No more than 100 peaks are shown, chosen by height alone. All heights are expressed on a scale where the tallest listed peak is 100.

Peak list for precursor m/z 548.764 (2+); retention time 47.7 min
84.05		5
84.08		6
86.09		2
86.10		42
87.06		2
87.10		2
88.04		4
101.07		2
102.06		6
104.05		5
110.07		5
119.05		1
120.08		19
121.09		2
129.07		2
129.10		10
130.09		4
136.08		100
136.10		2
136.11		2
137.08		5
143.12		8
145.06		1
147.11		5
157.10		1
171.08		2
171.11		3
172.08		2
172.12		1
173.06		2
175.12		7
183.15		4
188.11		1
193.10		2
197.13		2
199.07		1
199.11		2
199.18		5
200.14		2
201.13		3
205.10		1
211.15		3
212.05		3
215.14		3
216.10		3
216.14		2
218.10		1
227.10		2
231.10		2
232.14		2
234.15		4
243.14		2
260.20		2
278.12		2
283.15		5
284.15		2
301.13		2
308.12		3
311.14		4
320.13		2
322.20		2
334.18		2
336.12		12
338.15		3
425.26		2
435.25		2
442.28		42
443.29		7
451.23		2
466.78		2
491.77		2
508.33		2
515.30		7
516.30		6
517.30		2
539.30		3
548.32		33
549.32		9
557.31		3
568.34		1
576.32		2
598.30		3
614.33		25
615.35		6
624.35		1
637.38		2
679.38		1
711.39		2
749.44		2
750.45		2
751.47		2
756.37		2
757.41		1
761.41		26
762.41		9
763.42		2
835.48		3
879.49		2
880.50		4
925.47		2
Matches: {"DGYFGDPLGR": 0.99}
Elemental formula: C49H69N13O16
Theoretical neutral mass: 1095.4985 Da
Intensity explained: 59%
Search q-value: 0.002
Species: Homo sapiens
Precursor neutral mass: 1095.513 Da
Termini: one end was not made by the enzyme
Order not shown by the fragments: D1-G2, P7-L8
Ion assignments: Imm-L/I = 86.10, Imm-L/I iso1 = 87.10, a1 = 88.04, Imm-F = 120.08, Imm-F iso1 = 121.09, Imm-Y = 136.08, Imm-Y iso1 = 137.08, internal-LG-CO = 143.12, a2 = 145.06, internal-LG = 171.11, b2 = 173.06, y1 = 175.12, internal-PL-CO = 183.15, internal-FG = 205.10, internal-PL = 211.15, y2 = 232.14, a3 = 308.12, b3 = 336.12, y4-NH3 = 425.26, y4 = 442.28, y4 iso1 = 443.29, y5-H2O = 539.30, y5 = 557.31, y6 = 614.33, y7 = 761.41, y7 iso1 = 762.41, y7 iso2 = 763.42

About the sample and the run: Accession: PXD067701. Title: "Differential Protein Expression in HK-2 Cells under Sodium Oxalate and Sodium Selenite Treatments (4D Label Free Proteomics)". The sample was taken from Homo sapiens. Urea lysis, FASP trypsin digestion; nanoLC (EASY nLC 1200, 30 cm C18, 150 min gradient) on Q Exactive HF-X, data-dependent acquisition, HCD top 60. Sample details: strain: HK-2; material: cells; treatment: sodium oxalate. Proteins were subjected to digestion with trypsin. Fragmentation mode: HCD.